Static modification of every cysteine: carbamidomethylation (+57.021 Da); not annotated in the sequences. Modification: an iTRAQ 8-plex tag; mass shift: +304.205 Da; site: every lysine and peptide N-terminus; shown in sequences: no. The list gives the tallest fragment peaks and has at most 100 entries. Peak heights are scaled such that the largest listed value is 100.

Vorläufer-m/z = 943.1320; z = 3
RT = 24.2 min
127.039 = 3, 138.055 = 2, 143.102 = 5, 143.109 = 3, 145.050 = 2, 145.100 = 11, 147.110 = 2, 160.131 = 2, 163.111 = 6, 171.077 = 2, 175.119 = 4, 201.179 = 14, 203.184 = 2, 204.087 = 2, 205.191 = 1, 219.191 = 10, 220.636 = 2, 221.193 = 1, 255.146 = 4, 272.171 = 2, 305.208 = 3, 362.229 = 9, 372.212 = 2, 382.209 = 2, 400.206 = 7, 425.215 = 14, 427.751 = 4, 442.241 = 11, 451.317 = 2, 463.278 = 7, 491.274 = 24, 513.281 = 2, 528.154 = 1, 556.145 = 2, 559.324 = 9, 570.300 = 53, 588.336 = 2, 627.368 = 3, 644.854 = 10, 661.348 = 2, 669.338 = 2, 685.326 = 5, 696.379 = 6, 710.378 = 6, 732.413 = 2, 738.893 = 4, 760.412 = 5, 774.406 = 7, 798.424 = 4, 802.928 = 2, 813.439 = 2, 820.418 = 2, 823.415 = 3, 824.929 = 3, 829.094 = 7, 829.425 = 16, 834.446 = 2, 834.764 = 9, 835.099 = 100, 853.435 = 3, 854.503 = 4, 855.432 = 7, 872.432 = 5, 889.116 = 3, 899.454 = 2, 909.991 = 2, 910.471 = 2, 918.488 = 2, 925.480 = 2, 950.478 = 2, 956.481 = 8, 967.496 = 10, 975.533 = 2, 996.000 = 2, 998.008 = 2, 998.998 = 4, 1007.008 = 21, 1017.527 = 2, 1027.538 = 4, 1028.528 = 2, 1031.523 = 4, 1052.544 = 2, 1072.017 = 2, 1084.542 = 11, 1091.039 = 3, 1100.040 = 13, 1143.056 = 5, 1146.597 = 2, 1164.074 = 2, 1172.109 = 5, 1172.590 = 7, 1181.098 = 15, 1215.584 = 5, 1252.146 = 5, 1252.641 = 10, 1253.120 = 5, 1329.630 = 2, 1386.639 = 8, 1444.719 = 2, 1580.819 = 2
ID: unassigned

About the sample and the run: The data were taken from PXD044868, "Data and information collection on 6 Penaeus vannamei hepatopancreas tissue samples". The biological material was derived from Penaeus vannamei. Conditions of this sample: material: hepatopancreas; treatment: white spot syndrome virus infection; time: 12 h post infection. Protein cleavage by trypsin. Note that the instrument was Q Exactive HF.